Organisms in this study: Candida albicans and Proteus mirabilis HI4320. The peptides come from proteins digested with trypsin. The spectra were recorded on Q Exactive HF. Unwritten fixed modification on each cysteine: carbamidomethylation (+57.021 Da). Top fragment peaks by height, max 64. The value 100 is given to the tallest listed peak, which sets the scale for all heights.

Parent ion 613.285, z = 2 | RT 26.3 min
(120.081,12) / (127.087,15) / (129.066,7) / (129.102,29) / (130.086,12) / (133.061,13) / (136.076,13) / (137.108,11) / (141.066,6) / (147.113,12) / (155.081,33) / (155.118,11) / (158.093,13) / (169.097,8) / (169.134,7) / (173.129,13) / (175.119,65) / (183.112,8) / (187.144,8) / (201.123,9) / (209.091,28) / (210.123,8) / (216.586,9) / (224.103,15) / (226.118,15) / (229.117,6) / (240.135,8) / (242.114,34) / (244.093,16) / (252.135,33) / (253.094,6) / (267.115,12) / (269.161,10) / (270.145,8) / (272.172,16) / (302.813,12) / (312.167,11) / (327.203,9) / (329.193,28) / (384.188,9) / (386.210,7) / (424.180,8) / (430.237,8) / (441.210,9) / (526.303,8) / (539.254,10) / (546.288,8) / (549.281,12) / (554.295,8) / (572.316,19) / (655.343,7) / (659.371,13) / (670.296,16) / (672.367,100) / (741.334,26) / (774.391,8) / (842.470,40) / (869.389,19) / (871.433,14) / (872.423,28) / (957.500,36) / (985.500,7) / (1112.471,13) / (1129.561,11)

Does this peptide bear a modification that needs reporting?
Yes. On the peptide: deamidation on N2.

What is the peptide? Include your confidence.
IN(deam)QQAMNYSR
Certainty: 0.99

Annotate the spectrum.
136.076 immonium Y | 158.093 y(1)-NH3 | 175.119 y(1) | 201.123 a(2) | 229.117 b(2) | 539.254 y(4) | 670.296 y(5) | 741.334 y(6) | 869.389 y(7) | 1112.471 y(9)